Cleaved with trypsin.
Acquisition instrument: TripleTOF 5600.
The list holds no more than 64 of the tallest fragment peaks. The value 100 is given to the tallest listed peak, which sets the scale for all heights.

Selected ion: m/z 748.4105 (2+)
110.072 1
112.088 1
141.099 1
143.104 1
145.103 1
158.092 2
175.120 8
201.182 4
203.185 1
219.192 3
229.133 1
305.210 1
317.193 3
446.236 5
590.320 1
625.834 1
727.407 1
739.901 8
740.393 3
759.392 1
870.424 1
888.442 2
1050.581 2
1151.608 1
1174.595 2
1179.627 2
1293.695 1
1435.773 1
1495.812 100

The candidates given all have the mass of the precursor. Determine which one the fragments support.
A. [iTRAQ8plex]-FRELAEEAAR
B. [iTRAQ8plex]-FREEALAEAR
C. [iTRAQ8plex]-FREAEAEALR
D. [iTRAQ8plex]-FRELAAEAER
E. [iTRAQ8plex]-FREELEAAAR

Select A ([iTRAQ8plex]-FRELAEEAAR). The number of matched b and y ions is 9 for A, 6 for B, 3 for C, 3 for D and 7 for E.

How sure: 0.99
Ions assigned:
mz,ion
112.088,imm R-NH3
158.092,y(1)-NH3
175.120,y(1)
229.133,y(2)-NH3
305.210,whole tag
317.193,y(3)
446.236,y(4)
590.320,b(7)++
625.834,b(8)++
739.901,prec-NH3++
759.392,y(7)
870.424,y(8)-H2O
888.442,y(8)
1050.581,b(6)
1179.627,b(7)
1495.812,prec